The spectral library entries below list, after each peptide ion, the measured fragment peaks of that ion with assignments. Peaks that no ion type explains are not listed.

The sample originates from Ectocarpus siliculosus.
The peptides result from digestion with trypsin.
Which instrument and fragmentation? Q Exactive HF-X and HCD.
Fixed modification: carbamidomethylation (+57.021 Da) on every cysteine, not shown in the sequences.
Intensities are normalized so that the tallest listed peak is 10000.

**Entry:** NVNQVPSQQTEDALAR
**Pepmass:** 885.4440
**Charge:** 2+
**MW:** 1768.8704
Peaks
175.120 : 308 "y1", 186.124 : 984 "a2"
214.119 : 1553 "b2", 243.109 : 1925 "int(NQ)"
246.156 : 178 "y2", 311.137 : 162 "b3-NH3"
328.162 : 642 "b3", 342.178 : 997 "int(VNQ)"
430.278 : 655 "y4", 439.194 : 460 "b4-NH3"
456.220 : 2397 "b4", 527.293 : 378 "y5-H2O"
538.261 : 643 "b5-NH3", 545.307 : 267 "y5"
555.289 : 1462 "b5", 608.304 : 517 "y11++"
775.400 : 201 "y7", 1118.538 : 310 "y10"
1197.577 : 236 "y11-H2O", 1198.568 : 333 "y11-NH3"
1215.597 : 10000 "y11", 1314.668 : 840 "y12"
1442.720 : 232 "y13", 1556.765 : 213 "y14"
$$$$
Estimated probability: 99%